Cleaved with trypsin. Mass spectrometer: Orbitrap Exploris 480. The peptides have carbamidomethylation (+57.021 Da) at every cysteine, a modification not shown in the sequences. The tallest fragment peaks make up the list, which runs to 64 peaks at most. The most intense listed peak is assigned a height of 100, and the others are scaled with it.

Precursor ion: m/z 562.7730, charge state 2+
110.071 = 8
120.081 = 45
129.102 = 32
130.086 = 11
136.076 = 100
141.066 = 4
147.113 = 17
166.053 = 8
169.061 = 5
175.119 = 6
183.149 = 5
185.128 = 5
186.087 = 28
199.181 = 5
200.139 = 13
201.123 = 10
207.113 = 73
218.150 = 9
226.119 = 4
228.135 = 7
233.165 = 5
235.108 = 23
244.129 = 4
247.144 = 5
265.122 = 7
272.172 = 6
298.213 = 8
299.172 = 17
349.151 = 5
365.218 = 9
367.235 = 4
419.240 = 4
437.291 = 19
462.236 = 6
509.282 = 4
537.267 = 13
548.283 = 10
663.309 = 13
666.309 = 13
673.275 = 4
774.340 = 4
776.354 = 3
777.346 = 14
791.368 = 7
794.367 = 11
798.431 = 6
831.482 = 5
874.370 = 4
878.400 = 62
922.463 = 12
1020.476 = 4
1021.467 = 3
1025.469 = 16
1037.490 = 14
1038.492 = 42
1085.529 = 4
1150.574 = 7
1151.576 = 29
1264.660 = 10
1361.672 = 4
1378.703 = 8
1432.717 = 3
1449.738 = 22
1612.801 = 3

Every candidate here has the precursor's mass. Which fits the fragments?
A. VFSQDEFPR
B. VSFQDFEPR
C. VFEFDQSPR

(A)
Looking at matched b and y ions, we get 10 for A, 7 for B and 5 for C.

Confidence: 99%
Fragment ions:
* 120.08 = immonium F
* 175.12 = y1
* 247.14 = b2
* 272.17 = y2
* 419.24 = y3
* 462.24 = b4
* 548.28 = y4
* 663.31 = y5
* 774.34 = y6-NH3
* 791.37 = y6
* 878.40 = y7
* 1025.47 = y8